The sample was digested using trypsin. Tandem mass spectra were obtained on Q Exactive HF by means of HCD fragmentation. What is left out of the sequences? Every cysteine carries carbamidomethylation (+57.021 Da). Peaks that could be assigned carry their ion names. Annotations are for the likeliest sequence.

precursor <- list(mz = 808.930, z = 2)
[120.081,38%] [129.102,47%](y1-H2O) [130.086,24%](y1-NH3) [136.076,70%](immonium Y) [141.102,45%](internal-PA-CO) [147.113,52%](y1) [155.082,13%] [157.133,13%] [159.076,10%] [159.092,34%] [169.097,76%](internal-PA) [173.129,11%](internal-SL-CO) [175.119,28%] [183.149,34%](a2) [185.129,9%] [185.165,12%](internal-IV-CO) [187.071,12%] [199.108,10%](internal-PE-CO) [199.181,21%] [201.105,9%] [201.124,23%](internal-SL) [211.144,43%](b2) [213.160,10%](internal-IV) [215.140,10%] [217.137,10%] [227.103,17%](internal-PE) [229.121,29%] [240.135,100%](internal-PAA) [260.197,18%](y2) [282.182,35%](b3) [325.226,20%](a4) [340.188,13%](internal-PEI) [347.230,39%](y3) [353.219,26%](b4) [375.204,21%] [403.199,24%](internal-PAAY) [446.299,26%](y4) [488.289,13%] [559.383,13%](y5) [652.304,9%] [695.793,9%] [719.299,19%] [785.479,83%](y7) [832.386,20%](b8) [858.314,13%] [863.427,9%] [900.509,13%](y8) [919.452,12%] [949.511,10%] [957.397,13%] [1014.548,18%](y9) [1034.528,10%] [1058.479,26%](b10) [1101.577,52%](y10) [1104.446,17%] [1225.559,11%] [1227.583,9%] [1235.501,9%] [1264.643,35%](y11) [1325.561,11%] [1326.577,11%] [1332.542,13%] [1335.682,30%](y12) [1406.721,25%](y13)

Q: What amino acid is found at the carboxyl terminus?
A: That is lysine (K).

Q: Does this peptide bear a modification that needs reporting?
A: No.

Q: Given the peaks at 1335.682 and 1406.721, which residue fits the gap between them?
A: The observed gap, 71.039, agrees with the residue mass of alanine (A), 71.037.

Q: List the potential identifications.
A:
  IPAAYSNDPEIVSLK (confidence 0.99)

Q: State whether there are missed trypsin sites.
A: Missed sites: 0.

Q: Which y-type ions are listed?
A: y1, y2, y3, y4, y5, y7, y8, y9, y10, y11, y12 and y13.

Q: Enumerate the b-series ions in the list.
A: b2, b3, b4, b8 and b10.